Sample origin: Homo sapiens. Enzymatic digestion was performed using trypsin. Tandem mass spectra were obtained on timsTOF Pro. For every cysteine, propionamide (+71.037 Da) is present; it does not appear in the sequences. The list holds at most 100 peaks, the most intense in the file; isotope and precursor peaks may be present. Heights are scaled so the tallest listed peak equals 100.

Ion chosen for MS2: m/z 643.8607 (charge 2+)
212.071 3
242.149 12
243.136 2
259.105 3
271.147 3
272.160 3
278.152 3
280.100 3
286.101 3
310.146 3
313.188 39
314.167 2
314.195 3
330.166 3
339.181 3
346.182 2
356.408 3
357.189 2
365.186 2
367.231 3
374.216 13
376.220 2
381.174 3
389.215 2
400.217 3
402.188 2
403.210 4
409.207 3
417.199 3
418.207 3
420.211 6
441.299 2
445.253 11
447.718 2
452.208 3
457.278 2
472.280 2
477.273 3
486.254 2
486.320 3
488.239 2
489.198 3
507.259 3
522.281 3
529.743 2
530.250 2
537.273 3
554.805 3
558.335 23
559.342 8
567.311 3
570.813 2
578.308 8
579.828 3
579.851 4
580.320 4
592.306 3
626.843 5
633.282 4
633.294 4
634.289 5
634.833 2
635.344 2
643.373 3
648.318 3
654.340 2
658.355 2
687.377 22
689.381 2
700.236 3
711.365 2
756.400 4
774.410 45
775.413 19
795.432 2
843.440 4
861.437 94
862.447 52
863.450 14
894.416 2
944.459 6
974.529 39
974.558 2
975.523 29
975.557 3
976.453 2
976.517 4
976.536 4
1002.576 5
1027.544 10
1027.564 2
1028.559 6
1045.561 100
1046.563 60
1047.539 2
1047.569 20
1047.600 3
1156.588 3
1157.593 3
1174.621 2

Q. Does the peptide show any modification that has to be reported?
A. Modifications to report: none.

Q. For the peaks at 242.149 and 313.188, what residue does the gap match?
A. A residue mass of 71.037, that of alanine (A), matches the observed gap of 71.039.

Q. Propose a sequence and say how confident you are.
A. LQALSSELAQAR (99%)

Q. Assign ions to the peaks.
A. y10 1045.56, y8 861.44, y10 isotope 1046.56, y8 isotope 862.45, y7 774.41, b3 313.19, y9 974.53, y5 558.34, y6 687.38, y10 2nd isotope 1047.57, y7 isotope 775.41, y8 2nd isotope 863.45, y3 374.22, b2 242.15, y4 445.25, y10-H2O 1027.54, y5 isotope 559.34, y11-H2O++ 578.31, y8-H2O 843.44, y7-H2O 756.40, y11-NH3 1156.59, QALS internal 400.22, ALS internal 272.16, SEL internal 330.17, y11-NH3 isotope 1157.59, LSSE internal 417.20, b7-H2O 711.37, EL internal 243.14, parent-NH3++ 635.34, y3-NH3 357.19